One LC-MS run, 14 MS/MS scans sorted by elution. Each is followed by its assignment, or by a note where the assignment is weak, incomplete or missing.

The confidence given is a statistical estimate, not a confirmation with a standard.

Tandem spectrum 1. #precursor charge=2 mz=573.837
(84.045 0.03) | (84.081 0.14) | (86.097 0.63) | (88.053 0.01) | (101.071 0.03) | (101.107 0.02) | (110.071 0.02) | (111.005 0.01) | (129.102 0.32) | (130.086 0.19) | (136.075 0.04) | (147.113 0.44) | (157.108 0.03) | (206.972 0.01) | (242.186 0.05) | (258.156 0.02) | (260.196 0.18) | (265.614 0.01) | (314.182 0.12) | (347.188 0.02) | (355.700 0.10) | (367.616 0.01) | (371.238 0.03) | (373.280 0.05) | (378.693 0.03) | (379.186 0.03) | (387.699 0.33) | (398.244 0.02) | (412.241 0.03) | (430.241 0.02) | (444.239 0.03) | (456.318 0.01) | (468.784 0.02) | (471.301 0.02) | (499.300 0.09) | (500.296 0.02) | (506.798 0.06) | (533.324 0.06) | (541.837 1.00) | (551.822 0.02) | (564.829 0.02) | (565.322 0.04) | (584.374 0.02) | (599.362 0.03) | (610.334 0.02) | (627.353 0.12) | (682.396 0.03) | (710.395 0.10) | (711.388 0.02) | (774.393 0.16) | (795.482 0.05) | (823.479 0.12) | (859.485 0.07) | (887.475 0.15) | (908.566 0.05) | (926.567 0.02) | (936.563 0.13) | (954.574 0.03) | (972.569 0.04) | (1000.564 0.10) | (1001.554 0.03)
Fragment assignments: {"541.837": "precursor-CH4SO^2+", "86.097": "Imm-L/I", "147.113": "y1", "387.699": "b6^2+", "129.102": "y1-H2O", "130.086": "y1-NH3", "260.196": "y2", "774.393": "b6", "887.475": "b7", "84.081": "Imm-K-NH3", "936.563": "b8-CH4SO", "314.182": "b5^2+", "627.353": "b5", "823.479": "b7-CH4SO", "1000.564": "b8", "710.395": "b6-CH4SO", "499.300": "b4", "859.485": "a7", "373.280": "y3", "242.186": "y2-H2O", "972.569": "a8", "565.322": "precursor-NH3^2+", "101.071": "Imm-Q", "599.362": "a5", "371.238": "b3", "379.186": "b6-NH3^2+", "378.693": "b6-H2O^2+", "1001.554": "b8 iso1", "84.045": "Imm-Q-NH3", "444.239": "b7^2+", "564.829": "precursor-H2O^2+", "101.107": "Imm-K", "711.388": "b6-CH4SO iso1", "926.567": "y8-CH4SO", "500.296": "b4 iso1", "610.334": "b5-NH3", "258.156": "b2", "471.301": "a4", "584.374": "y5-CH4SO", "456.318": "y4-CH4SO"}
What it could be:
1. RTLQQM(ox)LLK: very strong, 99%
Molecular formula: C49H91N15O14S
Protein match: Inositol 1,4,5-trisphosphate-gated calcium channel ITPR3 (ITPR3, Q14573)
Residues the ladder does not order: R1-T2

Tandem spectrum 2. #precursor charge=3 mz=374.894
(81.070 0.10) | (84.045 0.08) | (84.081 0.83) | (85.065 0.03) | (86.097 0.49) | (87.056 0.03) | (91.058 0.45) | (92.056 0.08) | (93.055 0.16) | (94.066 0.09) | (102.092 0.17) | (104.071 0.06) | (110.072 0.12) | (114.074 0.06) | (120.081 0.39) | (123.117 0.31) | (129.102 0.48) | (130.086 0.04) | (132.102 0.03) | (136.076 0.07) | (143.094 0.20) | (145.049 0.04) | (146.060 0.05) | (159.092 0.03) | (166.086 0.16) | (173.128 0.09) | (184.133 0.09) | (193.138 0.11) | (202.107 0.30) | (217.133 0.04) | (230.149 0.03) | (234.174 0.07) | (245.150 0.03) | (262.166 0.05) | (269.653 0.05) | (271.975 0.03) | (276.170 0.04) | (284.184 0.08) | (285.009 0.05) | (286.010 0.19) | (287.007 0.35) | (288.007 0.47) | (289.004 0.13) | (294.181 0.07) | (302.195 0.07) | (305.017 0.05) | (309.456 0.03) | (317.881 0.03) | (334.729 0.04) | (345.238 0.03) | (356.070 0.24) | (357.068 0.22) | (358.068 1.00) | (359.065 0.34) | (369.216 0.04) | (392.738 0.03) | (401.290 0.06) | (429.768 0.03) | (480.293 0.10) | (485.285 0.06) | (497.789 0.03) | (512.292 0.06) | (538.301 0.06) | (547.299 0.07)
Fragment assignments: {"84.081": "Imm-K-NH3", "86.097": "Imm-L/I", "120.081": "Imm-F", "166.086": "y1", "284.184": "b5-H2O^2+", "294.181": "y2", "538.301": "y4", "269.653": "y4^2+", "369.216": "precursor-NH3^3+", "276.170": "y2-H2O", "230.149": "b2", "87.056": "Imm-N", "497.789": "y8^2+"}
What it could be:
1. KTKLNPFKF: strong, 90%
Molecular formula: C55H87N13O12
Protein match: Snurportin-1 (SNUPN, O95149)
Residues the ladder does not order: K3-N5, P6-F7

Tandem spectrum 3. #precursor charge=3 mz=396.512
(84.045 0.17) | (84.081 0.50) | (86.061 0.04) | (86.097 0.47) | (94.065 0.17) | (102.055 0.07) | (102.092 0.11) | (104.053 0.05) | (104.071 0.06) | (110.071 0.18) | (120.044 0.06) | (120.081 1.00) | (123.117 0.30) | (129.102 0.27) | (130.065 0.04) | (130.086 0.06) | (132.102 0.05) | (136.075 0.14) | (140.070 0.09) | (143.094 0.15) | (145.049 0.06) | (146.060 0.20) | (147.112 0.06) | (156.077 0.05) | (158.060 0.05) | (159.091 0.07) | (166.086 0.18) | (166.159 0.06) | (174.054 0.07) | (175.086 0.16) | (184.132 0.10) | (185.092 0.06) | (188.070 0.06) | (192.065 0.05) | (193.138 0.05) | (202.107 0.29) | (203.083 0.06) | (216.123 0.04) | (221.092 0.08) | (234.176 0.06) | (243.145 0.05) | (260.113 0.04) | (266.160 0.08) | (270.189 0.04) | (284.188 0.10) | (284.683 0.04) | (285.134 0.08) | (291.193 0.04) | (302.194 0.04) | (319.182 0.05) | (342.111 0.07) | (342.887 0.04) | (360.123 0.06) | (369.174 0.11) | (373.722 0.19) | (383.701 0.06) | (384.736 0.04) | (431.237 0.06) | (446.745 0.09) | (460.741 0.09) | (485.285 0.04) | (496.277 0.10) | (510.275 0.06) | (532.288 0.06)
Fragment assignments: {"120.081": "Imm-F", "84.081": "Imm-K-NH3", "129.102": "y1-H2O", "110.071": "Imm-H", "84.045": "Imm-E-H2O", "266.160": "y2-H2O", "102.055": "a1", "147.112": "y1", "532.288": "y4", "431.237": "y3", "360.123": "b3-H2O", "130.086": "y1-NH3", "104.053": "Imm-M", "216.123": "y3^2+"}
What it could be:
1. ETM(ox)MFTFHK: moderate, 80%
2. ETMM(ox)FTFHK: very weak, 10%
The site of the modification is ambiguous.
Protein match: Protein S100-A10 (S100A10, P60903)

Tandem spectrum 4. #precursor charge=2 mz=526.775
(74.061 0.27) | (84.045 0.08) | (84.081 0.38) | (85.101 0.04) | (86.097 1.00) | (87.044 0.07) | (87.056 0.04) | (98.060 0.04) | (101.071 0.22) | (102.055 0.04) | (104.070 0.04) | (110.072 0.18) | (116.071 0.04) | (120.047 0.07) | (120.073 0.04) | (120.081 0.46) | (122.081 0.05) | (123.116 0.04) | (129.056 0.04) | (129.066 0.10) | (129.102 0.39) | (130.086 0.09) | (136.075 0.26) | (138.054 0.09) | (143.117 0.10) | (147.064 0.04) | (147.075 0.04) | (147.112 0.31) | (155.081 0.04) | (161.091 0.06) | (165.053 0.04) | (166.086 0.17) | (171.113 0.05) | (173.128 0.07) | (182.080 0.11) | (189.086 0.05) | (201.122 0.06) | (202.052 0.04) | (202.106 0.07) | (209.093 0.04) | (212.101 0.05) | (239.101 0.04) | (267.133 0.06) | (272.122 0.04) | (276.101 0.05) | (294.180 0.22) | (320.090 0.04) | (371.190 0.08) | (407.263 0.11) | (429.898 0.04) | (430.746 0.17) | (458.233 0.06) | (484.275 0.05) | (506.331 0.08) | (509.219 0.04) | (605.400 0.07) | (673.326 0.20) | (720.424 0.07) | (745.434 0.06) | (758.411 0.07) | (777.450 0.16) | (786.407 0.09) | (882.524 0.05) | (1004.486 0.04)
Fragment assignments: {"86.097": "Imm-L/I", "120.081": "Imm-F", "129.102": "y1-H2O", "84.081": "Imm-K-NH3", "147.112": "y1", "101.071": "a2", "294.180": "y2", "777.450": "y7", "407.263": "y3", "129.066": "b2", "130.086": "y1-NH3", "506.331": "y4", "371.190": "int. GDVV", "720.424": "y6", "605.400": "y5", "276.101": "b3", "212.101": "b3-CH4SO", "272.122": "int. GDV", "320.090": "int. M(ox)GD"}
What it could be:
1. GAM(ox)GDVVIFK: very strong, 99%
Molecular formula: C47H77N11O14S
Protein match: Protein TASOR (TASOR, Q9UK61)
Residues the ladder does not order: G1-A2

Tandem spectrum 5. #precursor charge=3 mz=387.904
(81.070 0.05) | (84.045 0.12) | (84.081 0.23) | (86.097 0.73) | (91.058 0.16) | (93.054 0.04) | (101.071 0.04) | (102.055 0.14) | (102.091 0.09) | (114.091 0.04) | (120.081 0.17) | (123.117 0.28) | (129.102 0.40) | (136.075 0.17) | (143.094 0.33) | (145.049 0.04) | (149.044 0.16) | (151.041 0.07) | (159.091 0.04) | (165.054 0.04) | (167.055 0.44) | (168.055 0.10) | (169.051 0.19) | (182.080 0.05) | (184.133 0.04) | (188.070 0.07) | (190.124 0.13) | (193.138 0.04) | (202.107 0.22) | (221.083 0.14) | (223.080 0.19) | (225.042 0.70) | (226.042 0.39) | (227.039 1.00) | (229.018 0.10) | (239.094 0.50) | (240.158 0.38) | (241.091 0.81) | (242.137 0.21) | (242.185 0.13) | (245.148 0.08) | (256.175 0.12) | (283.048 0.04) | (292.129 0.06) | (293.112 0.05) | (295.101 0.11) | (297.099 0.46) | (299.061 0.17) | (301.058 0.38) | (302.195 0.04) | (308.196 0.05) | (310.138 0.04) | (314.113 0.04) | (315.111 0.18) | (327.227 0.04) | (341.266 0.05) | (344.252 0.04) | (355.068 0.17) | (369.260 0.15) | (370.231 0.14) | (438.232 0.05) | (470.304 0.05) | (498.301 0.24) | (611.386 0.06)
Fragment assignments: {"86.097": "Imm-L/I", "498.301": "b4", "84.081": "Imm-K-NH3", "136.075": "Imm-Y", "369.260": "b3", "102.055": "Imm-E", "256.175": "b2", "84.045": "Imm-E-H2O", "292.129": "y2-H2O", "611.386": "b5", "341.266": "a3", "293.112": "y2-NH3", "470.304": "a4", "438.232": "y3", "182.080": "y1", "310.138": "y2", "101.071": "Imm-Q"}
What it could be:
1. RVLELLKQY: very strong, 99%
Molecular formula: C54H92N14O14
Protein match: Nesprin-2 (SYNE2, Q8WXH0)
Residues the ladder does not order: R1-V2

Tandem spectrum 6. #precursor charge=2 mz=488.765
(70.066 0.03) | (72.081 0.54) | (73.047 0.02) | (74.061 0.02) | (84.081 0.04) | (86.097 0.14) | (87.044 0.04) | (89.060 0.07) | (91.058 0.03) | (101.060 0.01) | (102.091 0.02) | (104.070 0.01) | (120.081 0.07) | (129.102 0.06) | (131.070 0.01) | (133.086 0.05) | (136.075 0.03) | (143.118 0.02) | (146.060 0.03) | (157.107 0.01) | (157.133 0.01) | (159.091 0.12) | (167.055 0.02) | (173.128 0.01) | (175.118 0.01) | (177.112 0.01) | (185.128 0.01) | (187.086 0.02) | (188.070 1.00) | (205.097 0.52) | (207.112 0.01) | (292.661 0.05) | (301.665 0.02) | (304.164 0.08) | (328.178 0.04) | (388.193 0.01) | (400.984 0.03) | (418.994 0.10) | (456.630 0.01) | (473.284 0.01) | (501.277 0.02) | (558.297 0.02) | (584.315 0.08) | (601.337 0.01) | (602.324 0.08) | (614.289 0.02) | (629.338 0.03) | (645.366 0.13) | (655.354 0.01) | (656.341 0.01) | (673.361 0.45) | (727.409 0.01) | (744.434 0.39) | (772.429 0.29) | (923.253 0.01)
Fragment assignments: {"72.081": "Imm-V", "205.097": "y1", "673.361": "b7", "744.434": "a8", "772.429": "b8", "86.097": "Imm-L/I", "645.366": "a7", "159.091": "Imm-W", "602.324": "b6", "584.315": "b6-H2O", "304.164": "y2", "292.661": "b6-H2O^2+", "328.178": "b7-H2O^2+", "74.061": "Imm-T", "501.277": "b5", "187.086": "y1-H2O", "301.665": "b6^2+", "655.354": "b7-H2O", "473.284": "a5", "388.193": "b4"}
What it could be:
1. RSSGLTAVW: very strong, 99%
Molecular formula: C43H69N13O13
Protein match: Coatomer subunit alpha (COPA, P53621)
Residues the ladder does not order: R1-G4

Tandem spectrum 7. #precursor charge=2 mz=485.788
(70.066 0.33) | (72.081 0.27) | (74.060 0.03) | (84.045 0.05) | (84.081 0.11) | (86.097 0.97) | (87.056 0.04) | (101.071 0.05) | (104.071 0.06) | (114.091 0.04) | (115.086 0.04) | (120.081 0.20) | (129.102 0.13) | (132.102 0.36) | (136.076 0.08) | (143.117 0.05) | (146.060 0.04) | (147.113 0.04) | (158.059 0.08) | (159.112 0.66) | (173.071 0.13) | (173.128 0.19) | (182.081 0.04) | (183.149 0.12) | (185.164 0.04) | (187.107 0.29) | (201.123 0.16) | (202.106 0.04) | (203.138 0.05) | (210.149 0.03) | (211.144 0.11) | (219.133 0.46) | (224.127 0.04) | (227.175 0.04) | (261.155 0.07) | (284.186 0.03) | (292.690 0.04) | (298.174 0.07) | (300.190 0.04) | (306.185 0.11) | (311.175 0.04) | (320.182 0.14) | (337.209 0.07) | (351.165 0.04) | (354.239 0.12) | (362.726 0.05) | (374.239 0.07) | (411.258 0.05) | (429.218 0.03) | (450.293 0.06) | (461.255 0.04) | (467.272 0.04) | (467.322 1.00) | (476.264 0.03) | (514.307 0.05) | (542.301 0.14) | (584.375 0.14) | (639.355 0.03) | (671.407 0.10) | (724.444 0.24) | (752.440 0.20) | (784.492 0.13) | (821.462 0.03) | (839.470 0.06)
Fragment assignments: {"86.097": "Imm-L/I", "219.133": "y2", "132.102": "y1", "70.066": "Imm-P", "724.444": "a7", "752.440": "b7", "201.123": "y2-H2O", "320.182": "b6^2+", "542.301": "b5", "298.174": "int. SLP", "839.470": "b8", "514.307": "a5", "101.071": "Imm-Q", "411.258": "y4-H2O", "84.045": "Imm-Q-NH3", "311.175": "b6-H2O^2+", "114.091": "y1-H2O", "821.462": "b8-H2O", "639.355": "b6", "429.218": "b4"}
What it could be:
1. GQRSLPISL: very strong, 99%
Molecular formula: C42H75N13O13
Protein match: Integrin alpha-M (ITGAM, P11215)
Residues the ladder does not order: G1-S4

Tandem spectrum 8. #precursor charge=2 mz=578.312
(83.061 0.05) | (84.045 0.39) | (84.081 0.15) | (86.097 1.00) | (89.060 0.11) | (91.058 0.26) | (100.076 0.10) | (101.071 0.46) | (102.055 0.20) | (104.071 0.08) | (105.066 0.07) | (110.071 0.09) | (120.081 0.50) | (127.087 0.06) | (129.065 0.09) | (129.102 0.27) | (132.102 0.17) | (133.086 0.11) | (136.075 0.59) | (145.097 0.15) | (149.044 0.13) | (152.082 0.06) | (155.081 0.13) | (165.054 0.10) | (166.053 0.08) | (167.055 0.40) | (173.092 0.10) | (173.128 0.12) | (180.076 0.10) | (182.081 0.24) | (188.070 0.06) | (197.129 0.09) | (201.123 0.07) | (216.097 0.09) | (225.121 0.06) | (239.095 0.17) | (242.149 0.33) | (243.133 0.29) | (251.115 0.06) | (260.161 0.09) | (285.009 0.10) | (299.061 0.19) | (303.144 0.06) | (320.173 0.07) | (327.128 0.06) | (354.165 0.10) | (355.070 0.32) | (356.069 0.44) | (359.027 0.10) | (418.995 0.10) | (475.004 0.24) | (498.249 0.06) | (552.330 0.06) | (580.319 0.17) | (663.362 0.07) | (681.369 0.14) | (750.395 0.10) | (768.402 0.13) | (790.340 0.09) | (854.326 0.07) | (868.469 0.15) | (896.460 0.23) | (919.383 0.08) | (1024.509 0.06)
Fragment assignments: {"86.097": "Imm-L/I", "136.075": "Imm-Y", "120.081": "Imm-F", "101.071": "Imm-Q", "84.045": "Imm-Q-NH3", "242.149": "y2-H2O", "243.133": "y2-NH3", "896.460": "b7", "580.319": "b4", "132.102": "y1", "868.469": "a7", "681.369": "b5", "768.402": "b6", "750.395": "b6-H2O", "260.161": "y2", "320.173": "b2", "663.362": "b5-H2O", "303.144": "b2-NH3", "1024.509": "b8", "552.330": "a4"}
What it could be:
1. YRFLTSQQL: very strong, 99%
Molecular formula: C53H82N14O15
Protein match: Brefeldin A-inhibited guanine nucleotide-exchange protein 1 (ARFGEF1, Q9Y6D6)
Residues the ladder does not order: Y1-R2, F3-L4

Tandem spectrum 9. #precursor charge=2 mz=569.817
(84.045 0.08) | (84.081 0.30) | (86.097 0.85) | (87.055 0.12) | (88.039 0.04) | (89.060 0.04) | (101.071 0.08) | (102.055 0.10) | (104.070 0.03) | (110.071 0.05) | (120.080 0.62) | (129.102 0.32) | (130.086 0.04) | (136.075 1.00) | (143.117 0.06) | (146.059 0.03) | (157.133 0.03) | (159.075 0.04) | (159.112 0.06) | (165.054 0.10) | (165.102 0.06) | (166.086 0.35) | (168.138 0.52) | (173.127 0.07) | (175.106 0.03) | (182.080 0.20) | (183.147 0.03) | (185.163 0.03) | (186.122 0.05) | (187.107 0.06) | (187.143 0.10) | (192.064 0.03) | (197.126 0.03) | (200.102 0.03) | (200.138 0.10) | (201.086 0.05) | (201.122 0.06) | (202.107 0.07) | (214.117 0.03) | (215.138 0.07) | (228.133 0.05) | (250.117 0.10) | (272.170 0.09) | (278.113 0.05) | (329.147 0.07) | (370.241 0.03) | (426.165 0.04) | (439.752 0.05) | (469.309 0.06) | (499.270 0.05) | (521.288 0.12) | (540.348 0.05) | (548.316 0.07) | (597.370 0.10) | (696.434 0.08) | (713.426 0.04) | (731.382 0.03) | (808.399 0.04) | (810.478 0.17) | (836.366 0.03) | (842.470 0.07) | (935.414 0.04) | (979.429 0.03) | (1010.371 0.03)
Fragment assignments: {"136.075": "Imm-Y", "86.097": "Imm-L/I", "120.080": "Imm-F", "166.086": "y1", "84.081": "Imm-K-NH3", "810.478": "b8", "87.055": "Imm-N", "250.117": "int. NY-CO", "597.370": "b6", "101.071": "Imm-Q", "696.434": "b7", "84.045": "Imm-Q-NH3", "329.147": "y2", "469.309": "b4", "228.133": "int. VAG", "540.348": "b5", "278.113": "int. NY", "186.122": "int. VN-CO", "426.165": "y3-NH3", "214.117": "int. VN", "370.241": "b3"}
What it could be:
1. KQIVAGVNYF: very strong, 99%
Molecular formula: C54H83N13O14
Protein match: Cystatin-C (CST3, P01034)
Residues the ladder does not order: K1-I3

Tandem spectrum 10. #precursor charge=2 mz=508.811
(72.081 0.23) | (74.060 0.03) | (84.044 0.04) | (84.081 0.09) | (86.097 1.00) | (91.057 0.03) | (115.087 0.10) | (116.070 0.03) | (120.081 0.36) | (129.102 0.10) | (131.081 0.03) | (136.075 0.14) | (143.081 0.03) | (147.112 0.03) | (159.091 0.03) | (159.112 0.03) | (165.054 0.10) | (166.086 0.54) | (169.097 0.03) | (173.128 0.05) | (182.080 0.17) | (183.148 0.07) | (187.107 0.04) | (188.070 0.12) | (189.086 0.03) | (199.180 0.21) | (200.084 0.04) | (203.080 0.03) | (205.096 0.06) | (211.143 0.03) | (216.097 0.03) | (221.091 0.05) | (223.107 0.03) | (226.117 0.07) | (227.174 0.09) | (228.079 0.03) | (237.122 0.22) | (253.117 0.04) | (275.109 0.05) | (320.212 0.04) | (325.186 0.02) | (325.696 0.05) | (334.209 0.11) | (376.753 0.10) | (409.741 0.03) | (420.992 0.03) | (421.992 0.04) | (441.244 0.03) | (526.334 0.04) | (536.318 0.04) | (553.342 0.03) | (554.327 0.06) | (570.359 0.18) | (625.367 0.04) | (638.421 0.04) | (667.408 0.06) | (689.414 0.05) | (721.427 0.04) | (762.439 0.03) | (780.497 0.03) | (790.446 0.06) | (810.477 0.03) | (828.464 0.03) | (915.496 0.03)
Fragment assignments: {"86.097": "Imm-L/I", "166.086": "y1", "120.081": "Imm-F", "237.122": "y2", "199.180": "a2", "570.359": "b5", "334.209": "b6^2+", "84.081": "Imm-K-NH3", "227.174": "b2", "183.148": "int. PI-CO", "790.446": "y7", "667.408": "b6", "325.696": "b6-NH3^2+", "780.497": "b7", "74.060": "Imm-T", "211.143": "int. PI", "441.244": "int. KTNP", "216.097": "int. TN", "325.186": "int. NPI"}
What it could be:
1. ILKTNPIAF: very strong, 99%
Molecular formula: C49H81N11O12
Protein match: Protein DOP1A (DOP1A, Q5JWR5)
Residues the ladder does not order: K3-N5

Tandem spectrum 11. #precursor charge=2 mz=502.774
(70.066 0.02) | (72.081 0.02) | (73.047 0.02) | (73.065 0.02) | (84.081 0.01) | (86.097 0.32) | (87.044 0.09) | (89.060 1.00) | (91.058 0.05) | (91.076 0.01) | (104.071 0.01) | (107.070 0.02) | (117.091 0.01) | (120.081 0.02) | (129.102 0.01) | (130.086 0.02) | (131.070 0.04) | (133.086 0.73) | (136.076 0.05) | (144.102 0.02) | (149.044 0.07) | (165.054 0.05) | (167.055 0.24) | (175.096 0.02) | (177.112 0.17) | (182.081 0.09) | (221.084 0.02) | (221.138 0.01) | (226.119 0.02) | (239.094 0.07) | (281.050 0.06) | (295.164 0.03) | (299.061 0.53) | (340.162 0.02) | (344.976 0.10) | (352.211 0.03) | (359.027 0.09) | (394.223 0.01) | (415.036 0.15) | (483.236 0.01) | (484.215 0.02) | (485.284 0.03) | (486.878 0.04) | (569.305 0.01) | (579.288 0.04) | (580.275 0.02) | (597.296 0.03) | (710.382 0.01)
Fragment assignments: {"86.097": "Imm-L/I", "182.081": "y1", "136.076": "Imm-Y", "579.288": "b6-H2O", "295.164": "y2", "597.296": "b6", "226.119": "b2", "580.275": "b6-NH3", "70.066": "Imm-P", "340.162": "b3", "484.215": "b5", "710.382": "b7", "569.305": "a6"}
What it could be:
1. PQNGSIILY: strong, 90%
Molecular formula: C46H73N11O14
Protein match: Calmodulin-binding transcription activator 2 (CAMTA2, O94983)
Residues the ladder does not order: P1-Q2, G4-S5

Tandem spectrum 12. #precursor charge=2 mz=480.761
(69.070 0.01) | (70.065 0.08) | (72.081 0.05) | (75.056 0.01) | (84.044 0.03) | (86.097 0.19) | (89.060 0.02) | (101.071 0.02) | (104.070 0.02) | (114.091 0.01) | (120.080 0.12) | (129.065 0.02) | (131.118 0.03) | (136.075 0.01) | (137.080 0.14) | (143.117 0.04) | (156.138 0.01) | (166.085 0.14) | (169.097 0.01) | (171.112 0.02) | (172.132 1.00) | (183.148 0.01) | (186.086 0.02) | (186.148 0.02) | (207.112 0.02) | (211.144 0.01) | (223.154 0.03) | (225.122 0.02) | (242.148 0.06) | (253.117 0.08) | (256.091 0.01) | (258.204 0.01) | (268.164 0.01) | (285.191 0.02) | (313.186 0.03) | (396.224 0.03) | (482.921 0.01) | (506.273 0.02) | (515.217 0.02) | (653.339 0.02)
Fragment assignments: {"86.097": "Imm-L/I", "166.085": "y1", "120.080": "Imm-F", "70.065": "Imm-P", "253.117": "y2", "242.148": "b2", "84.044": "Imm-Q-NH3", "313.186": "b3", "396.224": "int. PLGQ", "101.071": "Imm-Q", "285.191": "a3", "225.122": "b2-NH3", "268.164": "int. PLG"}
What it could be:
1. LQAPLGQSF: very strong, 99%
Molecular formula: C44H69N11O13
Protein match: Macrosialin (CD68, P34810)
Residues the ladder does not order: L1-Q2, P4-Q7

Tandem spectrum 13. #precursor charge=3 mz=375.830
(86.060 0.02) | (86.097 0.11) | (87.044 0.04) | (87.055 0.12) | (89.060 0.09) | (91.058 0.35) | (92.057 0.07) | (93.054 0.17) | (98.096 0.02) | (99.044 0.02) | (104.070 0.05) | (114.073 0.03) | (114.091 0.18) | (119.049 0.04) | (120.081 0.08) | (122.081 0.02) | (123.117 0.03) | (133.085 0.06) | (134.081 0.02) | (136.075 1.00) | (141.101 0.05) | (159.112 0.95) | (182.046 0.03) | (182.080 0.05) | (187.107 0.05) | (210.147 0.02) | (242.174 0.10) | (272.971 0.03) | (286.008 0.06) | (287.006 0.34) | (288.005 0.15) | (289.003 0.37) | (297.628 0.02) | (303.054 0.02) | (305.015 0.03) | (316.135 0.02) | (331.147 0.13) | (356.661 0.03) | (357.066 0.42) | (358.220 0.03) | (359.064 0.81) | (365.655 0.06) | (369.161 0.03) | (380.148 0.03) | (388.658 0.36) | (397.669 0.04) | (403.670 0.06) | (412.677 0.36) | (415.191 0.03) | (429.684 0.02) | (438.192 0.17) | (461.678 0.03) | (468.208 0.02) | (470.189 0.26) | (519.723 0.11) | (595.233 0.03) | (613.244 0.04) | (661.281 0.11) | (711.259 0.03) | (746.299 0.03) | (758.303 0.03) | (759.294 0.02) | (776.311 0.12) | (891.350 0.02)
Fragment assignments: {"136.075": "Imm-Y", "159.112": "a2", "776.311": "b7", "661.281": "b6", "86.097": "Imm-L/I", "187.107": "b2", "758.303": "b7-H2O", "711.259": "y6", "759.294": "b7-H2O iso1"}
What it could be:
1. SVDLMDDYPA: strong, 90%
Molecular formula: C48H72N10O19S
Protein match: Nuclear pore complex protein Nup133 (NUP133, Q8WUM0)
Residues the ladder does not order: S1-V2, D3-L4, M5-D6, Y8-A10

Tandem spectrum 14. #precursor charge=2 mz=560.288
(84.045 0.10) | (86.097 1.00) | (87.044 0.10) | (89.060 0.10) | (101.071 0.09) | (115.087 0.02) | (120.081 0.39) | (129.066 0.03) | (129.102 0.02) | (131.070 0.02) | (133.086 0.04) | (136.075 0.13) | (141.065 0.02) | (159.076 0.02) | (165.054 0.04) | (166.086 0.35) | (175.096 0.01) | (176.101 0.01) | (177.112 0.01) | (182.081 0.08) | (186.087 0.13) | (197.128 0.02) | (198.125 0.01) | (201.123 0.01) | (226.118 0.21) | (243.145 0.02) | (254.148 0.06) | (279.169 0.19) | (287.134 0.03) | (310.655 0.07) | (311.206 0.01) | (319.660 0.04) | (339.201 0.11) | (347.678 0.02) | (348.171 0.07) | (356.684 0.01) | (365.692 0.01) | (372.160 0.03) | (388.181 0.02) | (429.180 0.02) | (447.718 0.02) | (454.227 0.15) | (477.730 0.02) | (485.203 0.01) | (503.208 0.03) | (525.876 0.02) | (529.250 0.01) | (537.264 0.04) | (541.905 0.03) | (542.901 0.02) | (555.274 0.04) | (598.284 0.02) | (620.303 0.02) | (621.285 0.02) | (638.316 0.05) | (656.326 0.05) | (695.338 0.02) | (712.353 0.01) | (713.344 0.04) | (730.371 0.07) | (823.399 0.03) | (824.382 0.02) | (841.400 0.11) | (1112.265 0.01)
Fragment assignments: {"86.097": "Imm-L/I", "120.081": "Imm-F", "166.086": "y1", "226.118": "b2", "279.169": "y2", "454.227": "b4", "186.087": "int. GQ", "841.400": "b8", "339.201": "b3", "84.045": "Imm-Q-NH3", "101.071": "Imm-Q", "638.316": "b6-H2O", "656.326": "b6", "713.344": "b7", "555.274": "b5", "537.264": "b5-H2O", "823.399": "b8-H2O", "287.134": "int. TGQ", "141.065": "int. TG-H2O", "695.338": "b7-H2O", "824.382": "b8-NH3", "159.076": "int. TG", "388.181": "int. TTGQ", "198.125": "a2", "311.206": "a3"}
What it could be:
1. PQIDTTGQLF: very strong, 99%
Molecular formula: C50H78N12O17
Protein match: Acyl-CoA dehydrogenase family member 11 (ACAD11, Q709F0)
Residues the ladder does not order: P1-Q2

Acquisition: The analysed material came from Homo sapiens. The sample: material: kidney tumour tissue; clinical group: renal cell carcinoma; extract: HLA class I immunopeptides (W6/32 immunoprecipitation); fraction: 4. Protease treatment was omitted before the peptides were measured. The instrument in this experiment was Q Exactive HF.